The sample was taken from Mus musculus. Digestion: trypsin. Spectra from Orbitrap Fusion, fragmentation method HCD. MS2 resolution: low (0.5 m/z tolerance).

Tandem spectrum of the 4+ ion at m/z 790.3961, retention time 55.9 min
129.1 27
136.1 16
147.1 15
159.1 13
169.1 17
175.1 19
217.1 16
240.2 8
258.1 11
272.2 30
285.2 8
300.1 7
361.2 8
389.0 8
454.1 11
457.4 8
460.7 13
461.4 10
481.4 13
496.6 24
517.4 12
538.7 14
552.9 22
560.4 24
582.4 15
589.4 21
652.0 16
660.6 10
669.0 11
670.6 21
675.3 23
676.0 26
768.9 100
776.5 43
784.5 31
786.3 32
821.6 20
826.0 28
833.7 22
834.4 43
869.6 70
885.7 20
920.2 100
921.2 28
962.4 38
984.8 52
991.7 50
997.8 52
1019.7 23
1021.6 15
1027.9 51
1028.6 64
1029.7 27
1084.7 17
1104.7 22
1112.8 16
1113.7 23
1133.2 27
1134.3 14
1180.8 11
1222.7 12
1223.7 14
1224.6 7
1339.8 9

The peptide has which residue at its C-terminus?
Arginine, i.e. R.

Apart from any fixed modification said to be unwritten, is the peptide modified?
No, none.

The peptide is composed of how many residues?
A total of 30 residues.

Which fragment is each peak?
175.1 y1 +R | 272.2 y2 +P | 589.4 y5 +STE | 675.3 y11(2+) | 869.6 y15(2+) | 984.8 y17(2+) +ET | 1027.9 y18(2+) +S | 1084.7 y19(2+) +L | 1112.8 y20(2+) +G | 997.8 y28(3+) | 169.1 b2 +AP | 240.2 b3 +A | 361.2 b8(2+) | 821.6 b9 +T | 991.7 b11 +LG | 496.6 b11(2+) | 1104.7 b12 +L | 552.9 b12(2+) | 962.4 y8-NH3 | 776.5 b23(3+) or y13(2+) | 920.2 y16(2+) or b27(3+)

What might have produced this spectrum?
APAIRPGGTLGLSETADSDTRLFQDSTEPR
Reliability: 99%
Close rivals: none close

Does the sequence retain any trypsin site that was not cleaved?
1 found, after R21.

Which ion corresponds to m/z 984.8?
m/z 984.8 is identified as y17(2+), representing the last 17 residues (ETADSDTRLFQDSTEPR), charge 2+.